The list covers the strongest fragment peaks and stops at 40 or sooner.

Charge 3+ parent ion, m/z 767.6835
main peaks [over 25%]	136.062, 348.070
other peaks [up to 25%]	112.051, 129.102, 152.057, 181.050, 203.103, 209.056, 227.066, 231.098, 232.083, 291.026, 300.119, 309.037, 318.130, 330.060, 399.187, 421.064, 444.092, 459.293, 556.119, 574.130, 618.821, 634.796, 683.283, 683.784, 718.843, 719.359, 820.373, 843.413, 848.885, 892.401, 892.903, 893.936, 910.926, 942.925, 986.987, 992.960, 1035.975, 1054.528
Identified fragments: 231.098 -> b2; 203.103 -> a2; 942.925 -> y18++; 1035.975 -> y20++; 892.903 -> y17++ iso1; 300.119 -> b3-H2O; 892.401 -> y17++; 318.130 -> b3; 893.936 -> y18-H3PO4++; 986.987 -> y20-H3PO4++; 848.885 -> y16++; 399.187 -> b4-H2O; 820.373 -> y15++; 459.293 -> y4; 843.413 -> y17-H3PO4++; 129.102 -> y1-H2O; 910.926 -> y18-CH4SO++
Sequences that fit:
- TESVTSGPM(+15.99)SPEGSPSKS(+79.97)PSKK, 0.40
- TESVTSGPM(+15.99)SPEGS(+79.97)PSKSPSKK, 0.25
- TESVTSGPM(+15.99)S(+79.97)PEGSPSKSPSKK, 0.15
- TESVTSGPM(+15.99)SPEGSPS(+79.97)KSPSKK, 0.10
Too few site-determining ions to place the modification firmly.
Taxon: Homo sapiens
Observed mass: 2300.029 Da

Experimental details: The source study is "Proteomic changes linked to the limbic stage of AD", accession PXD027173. Sample: Homo sapiens. Sample details: material: brain tissue, entorhinal cortex; clinical group: Alzheimer's disease (Braak stage III-IV); extract: Fe(III)-IMAC phosphopeptide enrichment. The digest was prepared with trypsin. Mass spectrometer Q Exactive HF, fragmentation HCD.